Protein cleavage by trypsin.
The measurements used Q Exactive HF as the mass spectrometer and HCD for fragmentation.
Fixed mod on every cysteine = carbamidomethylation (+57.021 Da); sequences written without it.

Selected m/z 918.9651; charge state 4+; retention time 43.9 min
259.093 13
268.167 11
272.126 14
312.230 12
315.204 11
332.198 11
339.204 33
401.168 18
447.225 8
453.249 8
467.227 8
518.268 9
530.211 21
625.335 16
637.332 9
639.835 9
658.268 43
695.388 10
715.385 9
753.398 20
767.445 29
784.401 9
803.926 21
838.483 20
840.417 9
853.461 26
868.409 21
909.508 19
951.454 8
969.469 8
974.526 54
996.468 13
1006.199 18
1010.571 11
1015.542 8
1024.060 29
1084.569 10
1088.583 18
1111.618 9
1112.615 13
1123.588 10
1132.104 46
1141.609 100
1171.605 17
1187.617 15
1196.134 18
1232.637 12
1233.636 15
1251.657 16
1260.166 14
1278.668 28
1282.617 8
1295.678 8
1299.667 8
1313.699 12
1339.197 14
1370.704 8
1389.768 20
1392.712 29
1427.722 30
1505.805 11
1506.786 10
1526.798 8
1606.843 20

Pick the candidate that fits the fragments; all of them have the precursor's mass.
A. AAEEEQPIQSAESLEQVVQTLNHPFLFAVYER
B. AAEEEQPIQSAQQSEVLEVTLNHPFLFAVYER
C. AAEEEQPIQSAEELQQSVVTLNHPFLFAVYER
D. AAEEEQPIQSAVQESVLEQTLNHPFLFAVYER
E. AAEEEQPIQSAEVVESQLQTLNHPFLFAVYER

B = AAEEEQPIQSAQQSEVLEVTLNHPFLFAVYER. Counting the matched b and y ions gives 20 for A, 26 for B, 21 for C, 20 for D and 20 for E.

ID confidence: 99%
Fragment annotation: 259.093 [internal EE], 272.126 [b3+], 339.204 [internal QPI], 401.168 [b4+], 467.227 [y3+], 530.211 [b5+], 625.335 [internal PIQSAQ], 637.332 [y5+], 639.835 [y10++], 658.268 [b6+], 753.398 [y12++], 784.401 [y6+], 803.926 [y13++], 840.417 [a8+], 853.461 [y14++], 868.409 [b8+], 974.526 [y16++], 996.468 [b9+], 1015.542 [y17-NH3++], 1024.060 [y17++], 1088.583 [y18++], 1123.588 [y9-H2O+], 1132.104 [y19++], 1141.609 [y9+], 1187.617 [y20-NH3++], 1196.134 [y20++], 1260.166 [y21++], 1278.668 [y10+], 1295.678 [y22++], 1339.197 [y23++], 1392.712 [y11+], 1505.805 [y12+], 1606.843 [y13+]
Probable co-eluting peptide: AFLADPSAFVAAAPVAAATTAAPAAAAAPAK, 3+, precursor 918.17. Ions: 315.204 [y3+], 332.198 [b3+], 767.445 [y9+], 838.483 [y10+], 1010.571 [y12+], 1111.618 [y13+], 1232.637 [b13+]